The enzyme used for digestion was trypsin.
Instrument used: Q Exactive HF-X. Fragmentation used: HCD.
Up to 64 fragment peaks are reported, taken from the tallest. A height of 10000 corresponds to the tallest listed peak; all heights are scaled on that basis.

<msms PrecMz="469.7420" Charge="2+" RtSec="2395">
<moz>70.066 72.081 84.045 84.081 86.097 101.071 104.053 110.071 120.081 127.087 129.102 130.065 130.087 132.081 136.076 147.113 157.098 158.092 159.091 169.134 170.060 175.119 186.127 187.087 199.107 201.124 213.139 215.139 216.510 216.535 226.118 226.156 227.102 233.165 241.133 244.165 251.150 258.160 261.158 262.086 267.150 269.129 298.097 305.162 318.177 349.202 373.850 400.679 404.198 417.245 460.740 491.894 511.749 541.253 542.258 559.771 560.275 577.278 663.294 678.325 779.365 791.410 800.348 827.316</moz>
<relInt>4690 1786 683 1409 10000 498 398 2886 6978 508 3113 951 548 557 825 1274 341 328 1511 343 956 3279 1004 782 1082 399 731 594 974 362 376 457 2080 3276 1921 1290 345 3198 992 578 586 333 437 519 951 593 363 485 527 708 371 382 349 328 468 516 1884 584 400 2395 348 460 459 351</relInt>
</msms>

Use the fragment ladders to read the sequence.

With m/z 469.7420 and charge 2+, the precursor has a neutral mass of 937.469 Da.

y-ion series, C-terminus onward, starting at 19.018 (water plus a proton):
y1 147.113: +128.095 = K
y3 318.177: +171.064 = perhaps G + N (order unknown)
y4 417.245: +99.068 = V
y5 577.278: +160.033 = C(+57.02)
y7 791.410: +214.132 = perhaps L/I + T (order unknown)
Gap from the last y ion to MH+: 147.07 = F

b series from the N-terminal end, starting value H+ (1.007):
b2 261.158: +260.151 = perhaps F + L/I (order unknown)
b(n) 678.325: +417.167 = a gap (residues unknown)
From the end of the b ladder to the whole peptide (MH+, less water): 242.14 = perhaps E + L/I, or K + N (order unknown)

Across the two ladders, b 261.158 to the complement of y 791.410: 113.08 = L/I
Across the two ladders, b 261.158 to the complement of y 577.278: 101.05 = T
Across the two ladders, b 678.325 to the complement of y 318.177: 57.02 = G
Across the two ladders, b 678.325 to the complement of y 147.113: 114.05 = N

The matching peptide is FLTC[+57.0215]VGNK; 937.469 Da is its calculated mass. The steps do not tell L from I, so the letters chosen there are not shown by the ladders.

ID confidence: 0.99
Interpreted peaks: 72.08 is imm V | 84.08 is imm K-NH3 | 86.10 is imm L/I | 120.08 is imm F | 129.10 is y1-H2O | 130.09 is y1-NH3 | 147.11 is y1 | 233.17 is a2 | 261.16 is b2 | 318.18 is y3 | 417.25 is y4 | 460.74 is precursor-H2O++ | 577.28 is y5 | 678.33 is b6 | 791.41 is y7